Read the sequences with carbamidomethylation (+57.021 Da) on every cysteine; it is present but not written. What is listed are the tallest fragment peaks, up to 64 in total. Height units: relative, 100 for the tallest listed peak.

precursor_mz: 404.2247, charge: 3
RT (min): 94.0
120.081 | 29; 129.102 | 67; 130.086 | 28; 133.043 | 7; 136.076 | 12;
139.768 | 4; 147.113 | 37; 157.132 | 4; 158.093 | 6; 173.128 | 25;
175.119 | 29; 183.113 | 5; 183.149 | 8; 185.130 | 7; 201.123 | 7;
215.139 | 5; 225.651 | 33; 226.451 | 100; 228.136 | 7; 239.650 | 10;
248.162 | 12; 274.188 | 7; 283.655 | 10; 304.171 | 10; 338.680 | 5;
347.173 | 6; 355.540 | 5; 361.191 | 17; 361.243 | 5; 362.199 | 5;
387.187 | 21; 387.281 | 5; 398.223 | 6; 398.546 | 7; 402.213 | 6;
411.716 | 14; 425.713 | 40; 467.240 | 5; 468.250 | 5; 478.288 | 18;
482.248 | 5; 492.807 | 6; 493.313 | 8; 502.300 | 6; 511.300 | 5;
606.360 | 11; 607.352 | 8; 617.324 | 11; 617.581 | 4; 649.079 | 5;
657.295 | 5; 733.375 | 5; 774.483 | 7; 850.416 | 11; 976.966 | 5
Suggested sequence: LRAHENEITK
Assignment confidence: near certain
Modifications: none; Molecular formula: C51H87N17O17; Monoisotopic mass: 1209.6466 Da; Explained intensity: 38%; Backbone bonds with an ion: 6 of 9; Source protein: Decorin (DCN, P07585); Residues: 155-164; Protein's organism: Homo sapiens; Specificity: one end was not made by the enzyme
Peak identities: 129.10 [y1-18] | 130.09 [y1-17] | 147.11 [y1] | 239.65 [b4(2+)] | 248.16 [y2] | 304.17 [b5(2+)] | 361.19 [b6(2+)] | 361.24 [y3] | 398.22 [parent-18(3+)] | 398.55 [parent-17(3+)] | 425.71 [b7(2+)] | 478.29 [b4] | 482.25 [b8(2+)] | 733.38 [y6] | 850.42 [b7]

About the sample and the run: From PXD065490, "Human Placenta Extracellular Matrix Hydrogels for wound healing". The specimen is from Homo sapiens. Conditions of this sample: material: decellularized placental extracellular matrix. Proteins were cut into peptides with trypsin. Measurements were performed with Orbitrap Exploris 480 as the instrument.